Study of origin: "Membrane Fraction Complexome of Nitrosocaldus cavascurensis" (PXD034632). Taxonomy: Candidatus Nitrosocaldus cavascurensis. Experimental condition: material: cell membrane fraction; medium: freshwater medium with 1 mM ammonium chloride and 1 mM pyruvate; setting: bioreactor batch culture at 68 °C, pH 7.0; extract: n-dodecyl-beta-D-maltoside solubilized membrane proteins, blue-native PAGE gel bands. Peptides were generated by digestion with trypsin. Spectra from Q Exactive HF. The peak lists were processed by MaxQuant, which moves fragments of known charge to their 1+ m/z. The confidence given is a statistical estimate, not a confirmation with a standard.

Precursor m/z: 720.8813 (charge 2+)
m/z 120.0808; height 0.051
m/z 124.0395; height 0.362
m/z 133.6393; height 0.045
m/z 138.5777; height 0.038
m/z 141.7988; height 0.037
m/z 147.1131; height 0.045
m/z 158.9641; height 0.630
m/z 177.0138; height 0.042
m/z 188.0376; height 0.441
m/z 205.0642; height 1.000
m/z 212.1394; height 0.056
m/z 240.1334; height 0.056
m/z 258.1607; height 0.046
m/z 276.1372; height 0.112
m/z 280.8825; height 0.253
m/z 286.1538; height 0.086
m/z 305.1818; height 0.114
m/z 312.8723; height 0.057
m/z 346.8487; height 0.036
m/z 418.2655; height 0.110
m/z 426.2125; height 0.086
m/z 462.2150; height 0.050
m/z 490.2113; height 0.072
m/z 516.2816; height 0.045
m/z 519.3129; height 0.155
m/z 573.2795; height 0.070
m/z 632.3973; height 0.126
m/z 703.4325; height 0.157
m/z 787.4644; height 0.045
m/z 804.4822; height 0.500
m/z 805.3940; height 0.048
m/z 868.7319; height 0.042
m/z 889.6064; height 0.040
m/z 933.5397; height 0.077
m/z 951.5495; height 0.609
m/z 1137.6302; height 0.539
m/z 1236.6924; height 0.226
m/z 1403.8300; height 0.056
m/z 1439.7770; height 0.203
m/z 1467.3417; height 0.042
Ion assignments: 205.0642 = b2 | 951.5495 = y9 | 1137.6302 = y10 | 804.4822 = y8 | 1236.6924 = y11 | 703.4325 = y7 | 519.3129 = y5 | 632.3973 = y6 | 305.1818 = y3 | 276.1372 = a3 | 418.2655 = y4 | 426.2125 = b4-CH4SO | 286.1538 = int. VW | 933.5397 = y9-H2O | 490.2113 = b4 | 573.2795 = b5-CH4SO | 240.1334 = b3-CH4SO | 120.0808 = imm(F) | 462.2150 = a4 | 258.1607 = int. VW-CO | 147.1131 = y1
Ranking:
#1 GM(ox)VWFTALTLGTK (confidence 99%)
Modifications: oxidation on M2
Molecular formula: C67H105N15O18S
Monoisotopic mass: 1439.7483 Da
Precursor mass error: -0.2 ppm
Matched intensity: 63%
Bond coverage: 10 of 12
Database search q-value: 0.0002
Protein match: Uncharacterized protein (NCAV_1290, A0A2K5AS50)
Order taken from the database: G1-M2, G11-T12